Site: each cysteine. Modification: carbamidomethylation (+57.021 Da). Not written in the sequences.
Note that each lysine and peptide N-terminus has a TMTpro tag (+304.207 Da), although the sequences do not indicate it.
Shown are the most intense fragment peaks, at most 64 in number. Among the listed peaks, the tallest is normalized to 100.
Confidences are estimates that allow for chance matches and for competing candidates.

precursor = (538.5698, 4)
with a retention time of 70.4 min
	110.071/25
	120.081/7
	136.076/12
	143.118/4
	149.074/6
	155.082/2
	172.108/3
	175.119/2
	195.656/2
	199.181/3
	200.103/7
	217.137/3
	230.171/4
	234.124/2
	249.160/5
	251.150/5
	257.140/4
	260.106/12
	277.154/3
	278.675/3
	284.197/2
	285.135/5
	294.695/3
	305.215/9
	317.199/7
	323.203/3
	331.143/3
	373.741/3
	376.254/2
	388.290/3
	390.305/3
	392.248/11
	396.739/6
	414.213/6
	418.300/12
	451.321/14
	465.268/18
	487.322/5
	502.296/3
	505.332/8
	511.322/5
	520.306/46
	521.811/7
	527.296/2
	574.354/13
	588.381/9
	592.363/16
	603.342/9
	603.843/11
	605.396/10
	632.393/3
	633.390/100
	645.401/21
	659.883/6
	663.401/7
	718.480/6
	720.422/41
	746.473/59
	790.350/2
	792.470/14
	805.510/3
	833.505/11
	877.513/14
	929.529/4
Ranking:
  LSSAGLIYLHFGHK - very high
Modifications: only the fixed ones | Molecular formula: C89[13C]14H161N21[15N]4O24 | Precursor mass error: +0.2 ppm | Intensity explained: 50% | Cleavages seen: 13 of 13 | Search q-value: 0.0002 | From protein: MYG1 exonuclease (MYG1, Q9HB07) | Neutral mass: 2150.250 Da | Stretches of unproven order: none
Assigned peaks: {"b5": 720.422, "imm(H)": 110.071, "y3": 645.401, "y5++": 465.268, "b3": 592.363, "y1": 451.321, "y4": 792.470, "b3-H2O": 574.354, "imm(Y)": 136.076, "b1": 418.300, "y7++ isotope": 603.843, "b6": 833.505, "intact tag": 305.215, "y2": 588.381, "y7++": 603.342, "b2": 505.332, "b4": 663.401, "y6++": 521.811, "imm(F)": 120.081, "internal-YLH": 414.213, "y4++": 396.739, "y8++": 659.883, "internal-HF": 285.135, "internal-LH": 251.150, "b2-H2O": 487.322, "internal-IY-CO": 249.160, "y5": 929.529, "internal-HF-CO": 257.140, "a1": 390.305, "a6": 805.510, "y3++": 323.203, "y2++": 294.695, "internal-IY": 277.154, "internal-GLI": 284.197, "internal-IYLH": 527.296}

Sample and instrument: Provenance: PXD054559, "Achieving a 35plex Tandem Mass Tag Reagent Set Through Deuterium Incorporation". Taxonomy: Homo sapiens. Sample details: material: cells. Proteins were digested with trypsin. Fragmented by HCD.